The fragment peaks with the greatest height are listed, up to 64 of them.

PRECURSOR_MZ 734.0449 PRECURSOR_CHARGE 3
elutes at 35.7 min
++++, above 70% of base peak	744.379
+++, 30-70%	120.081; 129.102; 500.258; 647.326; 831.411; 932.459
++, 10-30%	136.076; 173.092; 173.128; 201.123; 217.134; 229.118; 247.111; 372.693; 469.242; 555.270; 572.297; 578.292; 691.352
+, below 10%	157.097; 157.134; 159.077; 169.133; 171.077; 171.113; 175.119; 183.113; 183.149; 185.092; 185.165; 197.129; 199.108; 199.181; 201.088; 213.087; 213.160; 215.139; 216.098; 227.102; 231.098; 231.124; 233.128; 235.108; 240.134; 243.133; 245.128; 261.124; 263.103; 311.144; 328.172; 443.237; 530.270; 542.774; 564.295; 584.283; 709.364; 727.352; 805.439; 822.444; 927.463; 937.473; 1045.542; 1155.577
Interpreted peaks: 744.379 (y(8)+), 500.258 (y(6)+), 647.326 (y(7)+), 831.411 (y(9)+), 932.459 (y(10)+), 120.081 (imm(F)), 229.118 (b(2)+), 217.134 (int(PF-CO)), 201.123 (a(2)+), 372.693 (y(8)++), 173.092 (y(2)+), 572.297 (int(PFGGGR)), 691.352 (b(6)-H2O+), 578.292 (b(10)++), 469.242 (b(8)++), 215.139 (int(LT)), 197.129 (int(LT-H2O)), 443.237 (y(5)+), 1045.542 (y(11)+), 245.128 (int(PF)), 185.092 (int(SP)), 1155.577 (b(10)+), 727.352 (y(8)-NH3+), 216.098 (int(SQ)), 157.097 (int(SP-CO)), 263.103 (int(DF)), 927.463 (b(18)-H2O++), 937.473 (b(8)+), 822.444 (b(7)+), 709.364 (b(6)+), 328.172 (int(GGGR)), 235.108 (int(DF-CO)), 542.774 (b(9)++)
Hits:
1. LDSQKHIDFALTSPFGGGRPG (99%)
Modified residues: none
Formula: C98H150N28O30
Calculated mass: 2199.1073 Da
Error: +2.5 ppm
Specificity: one end was not made by the enzyme
Order not fixed by the main ion series: L1-D2, S3-H6, G17-R19, P20-G21

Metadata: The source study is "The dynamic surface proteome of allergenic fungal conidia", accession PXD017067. Conditions of this sample: organism: Alternaria alternata; material: resting conidia. The protease here was trypsin. Instrument | Q Exactive.